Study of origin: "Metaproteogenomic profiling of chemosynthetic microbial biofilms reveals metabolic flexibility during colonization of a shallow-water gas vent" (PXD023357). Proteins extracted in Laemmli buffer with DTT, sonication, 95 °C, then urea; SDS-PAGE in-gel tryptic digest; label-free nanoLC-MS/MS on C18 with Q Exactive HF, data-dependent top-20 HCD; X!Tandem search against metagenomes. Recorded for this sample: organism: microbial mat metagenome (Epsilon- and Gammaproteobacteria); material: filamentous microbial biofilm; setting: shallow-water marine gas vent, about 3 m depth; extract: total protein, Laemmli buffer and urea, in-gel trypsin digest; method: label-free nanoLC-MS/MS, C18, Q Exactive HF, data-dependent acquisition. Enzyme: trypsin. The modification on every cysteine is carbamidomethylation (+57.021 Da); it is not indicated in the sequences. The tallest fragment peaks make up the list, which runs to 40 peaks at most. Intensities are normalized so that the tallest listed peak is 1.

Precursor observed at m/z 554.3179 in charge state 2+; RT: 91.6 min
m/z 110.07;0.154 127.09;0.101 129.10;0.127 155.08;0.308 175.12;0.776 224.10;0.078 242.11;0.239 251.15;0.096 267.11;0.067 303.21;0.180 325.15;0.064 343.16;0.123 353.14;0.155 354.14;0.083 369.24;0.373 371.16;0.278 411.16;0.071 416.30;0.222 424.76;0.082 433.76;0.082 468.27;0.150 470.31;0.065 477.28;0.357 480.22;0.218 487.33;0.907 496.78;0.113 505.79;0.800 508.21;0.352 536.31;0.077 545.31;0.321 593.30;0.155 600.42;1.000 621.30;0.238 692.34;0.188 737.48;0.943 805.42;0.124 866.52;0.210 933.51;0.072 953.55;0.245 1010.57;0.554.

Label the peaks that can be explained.
y1 +R at 175.12, y2 +K at 303.21, y3 +L at 416.30, y4 +A at 487.33, y5 +L at 600.42, y6 +H at 737.48, y6++ at 369.24, y7 +E at 866.52, y7++ at 433.76, y8 +S at 953.55, y8++ at 477.28, y9 +G at 1010.57, y9++ at 505.79, b2 +PG at 155.08, b3 +S at 242.11, b4 +E at 371.16, b5 +H at 508.21, b6 +L at 621.30, b7 +A at 692.34, b8 +L at 805.42, b9 +K at 933.51, y4-NH3 at 470.31, y7-H2O++ at 424.76, y8-H2O++ at 468.27, y9-H2O++ at 496.78, b3-H2O at 224.10, b4-H2O at 353.14, a2 at 127.09, a4 at 343.16, a5 at 480.22, a6 at 593.30, precursor-H2O++ at 545.31, internal-HL at 251.15, internal-EH at 267.11, internal-SEH at 354.14, internal-GSEH at 411.16, immonium H at 110.07

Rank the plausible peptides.
PGSEHLALKR, 0.99

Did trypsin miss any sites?
1 missed, following K9.